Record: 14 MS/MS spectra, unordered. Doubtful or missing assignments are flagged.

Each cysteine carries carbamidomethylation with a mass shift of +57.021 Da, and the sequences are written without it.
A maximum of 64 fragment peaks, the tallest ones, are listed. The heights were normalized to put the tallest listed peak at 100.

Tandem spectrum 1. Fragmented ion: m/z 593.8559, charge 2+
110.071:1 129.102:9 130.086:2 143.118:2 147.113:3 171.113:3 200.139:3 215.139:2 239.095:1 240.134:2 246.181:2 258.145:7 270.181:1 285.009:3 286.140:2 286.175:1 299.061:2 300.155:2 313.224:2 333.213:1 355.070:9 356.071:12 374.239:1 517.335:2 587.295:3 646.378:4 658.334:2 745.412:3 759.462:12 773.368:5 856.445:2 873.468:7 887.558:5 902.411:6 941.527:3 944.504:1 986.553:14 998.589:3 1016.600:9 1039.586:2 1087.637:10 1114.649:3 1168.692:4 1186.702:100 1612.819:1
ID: VAEKLEALSVK
Estimated confidence: 0.99
Theoretical neutral mass: 1185.6969 Da | Stretches of unproven order: A7-L8
Fragment matches: 129.102 is y1-H2O, 130.086 is y1-NH3, 143.118 is a2, 147.113 is y1, 171.113 is b2, 246.181 is y2, 300.155 is b3, 333.213 is y3, 517.335 is y5, 646.378 is y6, 759.462 is y7, 887.558 is y8, 941.527 is b9, 998.589 is y9-H2O, 1016.600 is y9, 1087.637 is y10, 1186.702 is parent

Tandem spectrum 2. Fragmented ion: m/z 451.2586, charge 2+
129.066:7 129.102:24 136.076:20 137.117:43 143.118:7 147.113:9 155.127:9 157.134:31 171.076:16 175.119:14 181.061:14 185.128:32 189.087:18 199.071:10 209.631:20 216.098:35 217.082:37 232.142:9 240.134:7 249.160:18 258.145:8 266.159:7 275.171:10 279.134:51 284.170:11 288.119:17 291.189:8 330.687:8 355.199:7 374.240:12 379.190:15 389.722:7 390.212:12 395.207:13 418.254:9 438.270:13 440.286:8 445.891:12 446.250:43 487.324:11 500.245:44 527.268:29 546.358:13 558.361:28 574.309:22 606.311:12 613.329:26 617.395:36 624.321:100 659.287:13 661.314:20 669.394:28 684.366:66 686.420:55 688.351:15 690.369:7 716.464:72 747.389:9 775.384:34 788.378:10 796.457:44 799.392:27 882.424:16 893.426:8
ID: SQQALVQK
Estimated confidence: 0.90
Theoretical neutral mass: 900.5029 Da | Stretches of unproven order: S1-Q2
Fragment matches: 129.102 is y1-H2O, 147.113 is y1, 199.071 is b2-NH3, 216.098 is b2, 258.145 is y2-NH3, 275.171 is y2, 374.240 is y3, 487.324 is y4, 558.361 is y5, 669.394 is y6-NH3, 686.420 is y6

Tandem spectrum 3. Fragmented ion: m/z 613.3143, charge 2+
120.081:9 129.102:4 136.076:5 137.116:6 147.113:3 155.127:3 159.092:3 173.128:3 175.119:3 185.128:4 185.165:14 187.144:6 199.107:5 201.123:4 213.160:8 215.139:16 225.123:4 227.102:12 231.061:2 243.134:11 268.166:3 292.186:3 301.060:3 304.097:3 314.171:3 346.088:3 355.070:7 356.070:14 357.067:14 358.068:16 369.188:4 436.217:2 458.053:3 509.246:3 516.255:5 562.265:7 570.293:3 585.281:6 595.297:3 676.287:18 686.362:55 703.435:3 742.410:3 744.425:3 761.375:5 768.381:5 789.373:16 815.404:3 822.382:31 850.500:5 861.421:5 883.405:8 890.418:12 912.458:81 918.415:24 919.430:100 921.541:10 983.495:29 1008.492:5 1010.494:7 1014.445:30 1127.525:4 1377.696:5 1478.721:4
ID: ELAPEPWVER
Estimated confidence: 0.99
Theoretical neutral mass: 1224.6139 Da | Stretches of unproven order: E1-L2, P6-E9
Fragment matches: 159.092 is imm W, 175.119 is y1, 215.139 is a2, 225.123 is b2-H2O, 243.134 is b2, 314.171 is b3, 686.362 is y5, 815.404 is y6, 912.458 is y7, 983.495 is y8

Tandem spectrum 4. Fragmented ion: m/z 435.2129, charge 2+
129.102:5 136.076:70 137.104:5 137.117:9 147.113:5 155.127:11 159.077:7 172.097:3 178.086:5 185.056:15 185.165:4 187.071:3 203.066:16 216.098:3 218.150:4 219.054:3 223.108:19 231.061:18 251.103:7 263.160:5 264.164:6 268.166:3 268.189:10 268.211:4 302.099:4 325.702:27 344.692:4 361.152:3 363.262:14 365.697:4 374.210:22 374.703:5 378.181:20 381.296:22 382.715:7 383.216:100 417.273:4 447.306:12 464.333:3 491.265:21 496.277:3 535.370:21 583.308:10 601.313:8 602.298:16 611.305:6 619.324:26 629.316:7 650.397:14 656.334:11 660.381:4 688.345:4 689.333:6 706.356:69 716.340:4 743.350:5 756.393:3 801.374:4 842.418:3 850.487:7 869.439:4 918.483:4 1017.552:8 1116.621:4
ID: YSQICAK
Estimated confidence: 0.99
Theoretical neutral mass: 868.4113 Da | Stretches of unproven order: none
Fragment matches: 129.102 is y1-H2O, 136.076 is imm Y, 147.113 is y1, 218.150 is y2, 223.108 is a2, 251.103 is b2, 361.152 is b3-H2O, 378.181 is y3, 491.265 is y4, 602.298 is y5-NH3, 619.324 is y5, 688.345 is y6-H2O, 689.333 is y6-NH3, 706.356 is y6

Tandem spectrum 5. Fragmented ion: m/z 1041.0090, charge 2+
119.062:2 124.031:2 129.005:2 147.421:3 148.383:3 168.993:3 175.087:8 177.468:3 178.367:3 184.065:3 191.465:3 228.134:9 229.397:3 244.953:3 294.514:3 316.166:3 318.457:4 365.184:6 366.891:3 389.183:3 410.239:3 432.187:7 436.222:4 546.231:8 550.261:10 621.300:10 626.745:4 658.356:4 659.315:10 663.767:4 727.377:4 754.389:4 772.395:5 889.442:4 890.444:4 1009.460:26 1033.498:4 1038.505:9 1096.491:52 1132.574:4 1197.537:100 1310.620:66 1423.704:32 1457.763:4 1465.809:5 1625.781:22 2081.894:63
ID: DDPRASSPNRTIQQENPR
Estimated confidence: 0.60
Could also be: anything else [0.40]
Fragment matches: 1096.491 is b10, 1197.537 is b11, 1310.620 is b12

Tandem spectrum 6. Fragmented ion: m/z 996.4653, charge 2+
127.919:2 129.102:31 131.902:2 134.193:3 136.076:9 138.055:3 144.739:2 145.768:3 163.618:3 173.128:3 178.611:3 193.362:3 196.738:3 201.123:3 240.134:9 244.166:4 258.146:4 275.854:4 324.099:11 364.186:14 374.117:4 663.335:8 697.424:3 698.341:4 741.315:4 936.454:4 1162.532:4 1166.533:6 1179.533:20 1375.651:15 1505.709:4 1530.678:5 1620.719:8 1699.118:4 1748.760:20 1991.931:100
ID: SLYVAEYHSEPVEDEKP
Estimated confidence: 0.90
Theoretical neutral mass: 1990.9160 Da | Stretches of unproven order: S1-L2, V4-E6, H8-E10, P11-V12, E13-E15, K16-P17
Fragment matches: 136.076 is imm Y, 173.128 is a2, 201.123 is b2, 244.166 is y2, 364.186 is b3, 374.117 is EDE internal, 663.335 is b6, 698.341 is y6-H2O, 1166.533 is y10, 1179.533 is b10, 1375.651 is b12, 1748.760 is b15, 1991.931 is parent

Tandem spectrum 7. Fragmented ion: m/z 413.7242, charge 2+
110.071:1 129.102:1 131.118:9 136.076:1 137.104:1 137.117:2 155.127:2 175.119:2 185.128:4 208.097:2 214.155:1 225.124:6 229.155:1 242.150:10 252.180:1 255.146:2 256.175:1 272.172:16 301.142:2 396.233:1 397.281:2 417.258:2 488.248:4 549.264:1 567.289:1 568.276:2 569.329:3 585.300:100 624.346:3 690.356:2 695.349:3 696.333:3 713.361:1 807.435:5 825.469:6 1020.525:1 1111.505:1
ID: IQPSEPR
Estimated confidence: 0.99
Theoretical neutral mass: 825.4345 Da | Stretches of unproven order: S4-E5
Fragment matches: 175.119 is y1, 214.155 is a2, 225.124 is b2-NH3, 242.150 is b2, 255.146 is y2-NH3, 272.172 is y2, 488.248 is y4, 567.289 is y5-H2O, 568.276 is y5-NH3, 585.300 is y5, 695.349 is y6-H2O, 696.333 is y6-NH3, 713.361 is y6

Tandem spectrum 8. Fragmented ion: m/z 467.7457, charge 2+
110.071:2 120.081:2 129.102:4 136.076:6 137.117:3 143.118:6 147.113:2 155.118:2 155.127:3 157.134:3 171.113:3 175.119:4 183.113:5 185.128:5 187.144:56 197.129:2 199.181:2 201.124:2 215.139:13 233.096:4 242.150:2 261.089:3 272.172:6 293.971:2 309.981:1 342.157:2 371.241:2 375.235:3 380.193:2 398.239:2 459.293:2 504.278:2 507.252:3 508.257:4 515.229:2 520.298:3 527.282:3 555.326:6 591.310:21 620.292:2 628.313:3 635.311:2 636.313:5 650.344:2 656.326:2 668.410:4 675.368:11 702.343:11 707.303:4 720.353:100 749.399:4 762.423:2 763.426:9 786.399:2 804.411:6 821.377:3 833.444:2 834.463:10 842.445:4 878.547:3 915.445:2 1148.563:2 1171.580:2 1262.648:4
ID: TIESETVR
Estimated confidence: 0.99
Theoretical neutral mass: 933.4767 Da | Stretches of unproven order: T6-V7
Fragment matches: 175.119 is y1, 183.113 is TV-H2O internal, 187.144 is a2, 197.129 is b2-H2O, 201.124 is TV internal, 215.139 is b2, 375.235 is y3, 504.278 is y4, 591.310 is y5, 702.343 is y6-H2O, 720.353 is y6, 833.444 is y7

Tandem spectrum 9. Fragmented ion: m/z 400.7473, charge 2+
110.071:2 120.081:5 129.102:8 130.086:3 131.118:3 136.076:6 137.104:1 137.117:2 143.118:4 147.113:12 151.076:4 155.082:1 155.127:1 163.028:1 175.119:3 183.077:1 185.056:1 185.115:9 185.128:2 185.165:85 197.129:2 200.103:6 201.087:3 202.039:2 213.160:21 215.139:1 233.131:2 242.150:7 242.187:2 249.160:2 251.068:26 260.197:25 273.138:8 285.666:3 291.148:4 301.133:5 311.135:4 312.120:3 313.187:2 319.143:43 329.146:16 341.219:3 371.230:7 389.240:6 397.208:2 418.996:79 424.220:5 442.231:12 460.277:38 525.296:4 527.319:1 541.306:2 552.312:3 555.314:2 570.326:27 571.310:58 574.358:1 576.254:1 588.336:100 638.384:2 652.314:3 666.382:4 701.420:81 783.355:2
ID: VLQAELK
Estimated confidence: 0.99
Theoretical neutral mass: 799.4804 Da | Stretches of unproven order: none
Fragment matches: 129.102 is y1-H2O, 130.086 is y1-NH3, 147.113 is y1, 183.077 is AE-H2O internal, 185.165 is a2, 200.103 is QA internal, 201.087 is AE internal, 213.160 is b2, 242.150 is LQ internal, 242.187 is y2-H2O, 260.197 is y2, 285.666 is y5-H2O++, 311.135 is QAE-H2O internal, 313.187 is LQA internal, 329.146 is QAE internal, 341.219 is b3, 371.230 is y3-H2O, 389.240 is y3, 442.231 is LQAE internal, 460.277 is y4, 570.326 is y5-H2O, 571.310 is y5-NH3, 588.336 is y5, 701.420 is y6

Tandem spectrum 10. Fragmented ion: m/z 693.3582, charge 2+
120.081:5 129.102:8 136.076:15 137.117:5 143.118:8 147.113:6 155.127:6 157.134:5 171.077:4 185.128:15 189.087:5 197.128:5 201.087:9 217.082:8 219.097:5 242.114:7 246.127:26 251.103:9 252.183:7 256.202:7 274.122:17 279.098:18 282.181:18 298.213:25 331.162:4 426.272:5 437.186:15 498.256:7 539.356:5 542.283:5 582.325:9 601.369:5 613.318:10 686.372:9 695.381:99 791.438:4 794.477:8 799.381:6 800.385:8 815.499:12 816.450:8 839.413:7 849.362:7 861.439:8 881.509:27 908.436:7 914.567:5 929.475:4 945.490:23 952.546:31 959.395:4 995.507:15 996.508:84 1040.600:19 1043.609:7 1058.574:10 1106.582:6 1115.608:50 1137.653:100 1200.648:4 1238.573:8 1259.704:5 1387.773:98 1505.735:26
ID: unassigned

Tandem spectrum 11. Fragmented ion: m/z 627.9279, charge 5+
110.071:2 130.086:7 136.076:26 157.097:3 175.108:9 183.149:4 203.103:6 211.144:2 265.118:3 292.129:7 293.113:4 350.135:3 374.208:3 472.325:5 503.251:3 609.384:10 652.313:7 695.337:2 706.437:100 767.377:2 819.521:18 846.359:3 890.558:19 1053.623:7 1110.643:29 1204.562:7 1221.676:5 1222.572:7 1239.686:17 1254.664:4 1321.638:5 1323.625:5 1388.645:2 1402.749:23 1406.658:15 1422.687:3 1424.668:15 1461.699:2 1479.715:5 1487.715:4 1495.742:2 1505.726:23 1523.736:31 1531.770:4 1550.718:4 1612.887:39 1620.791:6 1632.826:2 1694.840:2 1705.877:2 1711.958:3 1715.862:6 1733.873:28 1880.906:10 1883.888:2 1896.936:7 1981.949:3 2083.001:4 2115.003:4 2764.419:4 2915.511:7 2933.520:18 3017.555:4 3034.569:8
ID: DMLYLAGLSWDLVQAGSIERCWLLGLR
Estimated confidence: 0.45
Could also be: anything else [0.55]
Fragment matches: 136.076 is imm Y, 1402.749 is y11, 1715.862 is b16-H2O, 1733.873 is b16

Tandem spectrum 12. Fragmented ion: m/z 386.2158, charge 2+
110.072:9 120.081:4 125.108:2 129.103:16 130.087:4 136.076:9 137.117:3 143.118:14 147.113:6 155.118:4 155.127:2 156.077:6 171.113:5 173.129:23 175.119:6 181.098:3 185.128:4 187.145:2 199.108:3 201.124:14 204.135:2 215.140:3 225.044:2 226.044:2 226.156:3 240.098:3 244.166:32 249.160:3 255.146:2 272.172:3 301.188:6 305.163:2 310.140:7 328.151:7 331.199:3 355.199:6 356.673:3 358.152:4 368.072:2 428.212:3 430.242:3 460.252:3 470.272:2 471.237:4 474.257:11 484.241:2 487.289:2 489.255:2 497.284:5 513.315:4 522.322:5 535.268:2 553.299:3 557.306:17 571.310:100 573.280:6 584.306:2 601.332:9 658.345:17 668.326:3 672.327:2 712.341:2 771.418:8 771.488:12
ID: LSPTEPK
Estimated confidence: 0.85
Could also be: anything else [0.15]
Theoretical neutral mass: 770.4174 Da | Stretches of unproven order: T4-E5
Fragment matches: 129.103 is y1-H2O, 130.087 is y1-NH3, 147.113 is y1, 171.113 is PT-CO internal, 173.129 is a2, 181.098 is PT-H2O internal, 199.108 is PT internal, 201.124 is b2, 226.156 is y2-H2O, 244.166 is y2, 310.140 is PTE-H2O internal, 328.151 is PTE internal, 355.199 is y3-H2O, 474.257 is y4, 553.299 is y5-H2O, 571.310 is y5, 658.345 is y6

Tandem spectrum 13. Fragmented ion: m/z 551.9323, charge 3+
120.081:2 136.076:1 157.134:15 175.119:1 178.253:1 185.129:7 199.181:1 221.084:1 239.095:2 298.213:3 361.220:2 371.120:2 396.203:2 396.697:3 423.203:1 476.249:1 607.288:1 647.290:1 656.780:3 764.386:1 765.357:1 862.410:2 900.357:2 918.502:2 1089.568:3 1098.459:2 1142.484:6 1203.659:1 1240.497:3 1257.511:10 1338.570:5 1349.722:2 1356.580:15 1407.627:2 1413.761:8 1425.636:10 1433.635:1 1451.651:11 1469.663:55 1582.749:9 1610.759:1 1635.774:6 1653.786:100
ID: unassigned

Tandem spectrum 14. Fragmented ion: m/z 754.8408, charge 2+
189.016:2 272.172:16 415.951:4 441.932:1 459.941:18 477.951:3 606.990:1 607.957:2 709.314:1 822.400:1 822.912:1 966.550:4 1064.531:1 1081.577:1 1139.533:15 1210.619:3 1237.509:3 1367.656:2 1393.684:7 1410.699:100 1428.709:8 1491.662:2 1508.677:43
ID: unidentified

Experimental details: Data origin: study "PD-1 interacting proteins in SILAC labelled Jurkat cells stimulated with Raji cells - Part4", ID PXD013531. The specimen is from Homo sapiens. The proteins underwent trypsin digestion. The mass spectrometer used for acquisition was Orbitrap Fusion Lumos. Charge deconvolution was applied to those fragments whose charge was readable.